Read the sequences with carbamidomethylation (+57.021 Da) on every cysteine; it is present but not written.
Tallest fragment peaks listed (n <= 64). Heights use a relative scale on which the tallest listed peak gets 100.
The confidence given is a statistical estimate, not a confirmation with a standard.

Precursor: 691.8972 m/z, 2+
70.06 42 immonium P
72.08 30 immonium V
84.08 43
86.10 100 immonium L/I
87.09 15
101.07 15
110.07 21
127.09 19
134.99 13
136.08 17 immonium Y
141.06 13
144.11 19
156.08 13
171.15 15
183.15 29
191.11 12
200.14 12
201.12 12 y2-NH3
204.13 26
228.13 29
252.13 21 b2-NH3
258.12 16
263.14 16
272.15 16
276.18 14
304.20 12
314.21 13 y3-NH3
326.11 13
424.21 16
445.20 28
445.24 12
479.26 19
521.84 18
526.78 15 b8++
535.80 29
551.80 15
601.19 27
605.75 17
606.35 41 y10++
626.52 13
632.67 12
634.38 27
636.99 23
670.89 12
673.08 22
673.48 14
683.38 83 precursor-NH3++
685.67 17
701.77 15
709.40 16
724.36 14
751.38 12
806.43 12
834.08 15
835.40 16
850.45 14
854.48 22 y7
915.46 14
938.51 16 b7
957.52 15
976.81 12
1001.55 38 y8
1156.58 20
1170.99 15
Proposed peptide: K[Carbamyl]PLFFYVNLAK - 0.80 or [Carbamyl]-KPLFFYVNLAK - 0.10

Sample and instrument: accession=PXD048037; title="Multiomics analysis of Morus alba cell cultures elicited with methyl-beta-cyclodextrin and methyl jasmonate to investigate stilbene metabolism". The material is from Morus alba. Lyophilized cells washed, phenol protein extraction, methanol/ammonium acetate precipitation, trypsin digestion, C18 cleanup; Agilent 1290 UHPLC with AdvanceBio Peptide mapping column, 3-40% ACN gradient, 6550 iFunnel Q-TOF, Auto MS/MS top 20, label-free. Recorded for this sample: material: suspension culture cells; extract: total protein, phenol extraction, tryptic digest. Cleavage enzyme: trypsin. For these measurements the instrument was 6550 iFunnel Q-TOF LC/MS and fragmentation was done by CID.